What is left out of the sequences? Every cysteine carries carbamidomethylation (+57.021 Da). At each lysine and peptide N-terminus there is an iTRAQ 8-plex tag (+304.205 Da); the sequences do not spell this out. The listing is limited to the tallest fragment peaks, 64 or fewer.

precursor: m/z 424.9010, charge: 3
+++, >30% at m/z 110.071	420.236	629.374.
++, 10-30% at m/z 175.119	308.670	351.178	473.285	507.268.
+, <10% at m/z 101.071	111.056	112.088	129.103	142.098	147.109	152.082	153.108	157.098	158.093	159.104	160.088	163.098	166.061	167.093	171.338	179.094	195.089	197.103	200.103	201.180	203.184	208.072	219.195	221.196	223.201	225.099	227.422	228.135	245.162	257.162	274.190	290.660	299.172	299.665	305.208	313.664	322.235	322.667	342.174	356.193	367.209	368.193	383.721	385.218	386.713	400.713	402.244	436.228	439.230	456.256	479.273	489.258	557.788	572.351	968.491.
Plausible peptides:
1. DSHGVAQVR (confidence 99%)
Modifications: only the fixed ones; Monoisotopic mass: 1271.6889 Da; Mass error: -6.1 ppm; Share of listed intensity explained: 80%; Cleavages seen: 8 of 8; Precursor neutral mass: 1271.681 Da; Residues whose order the peaks leave open: none
What each peak is: 175.12 [y1], 274.19 [y2], 402.24 [y3], 473.29 [y4], 572.35 [y5], 629.37 [y6], 383.72 [y7++], 420.24 [b1], 507.27 [b2], 322.67 [b3++], 351.18 [b4++], 400.71 [b5++], 436.23 [b6++], 158.09 [y1-NH3], 257.16 [y2-NH3], 385.22 [y3-NH3], 456.26 [y4-NH3], 489.26 [b2-H2O], 313.66 [b3-H2O++], 342.17 [b4-H2O++], 479.27 [a2], 129.10 [int. GV-CO], 157.10 [int. GV], 167.09 [int. HG-CO], 195.09 [int. HG], 197.10 [int. SH-CO], 200.10 [int. AQ], 225.10 [int. SH], 228.14 [int. QV], 299.17 [int. VAQ], 356.19 [int. GVAQ], 101.07 [imm(Q)], 110.07 [imm(H)], 112.09 [imm(R-NH3)]

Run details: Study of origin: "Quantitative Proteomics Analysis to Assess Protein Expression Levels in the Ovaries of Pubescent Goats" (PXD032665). Species: Capra hircus. Sample conditions: strain: Anhui white goat; material: ovary; itraq mix: prepubertal and pubertal ovaries. The digesting enzyme was trypsin. Measured on Q Exactive HF.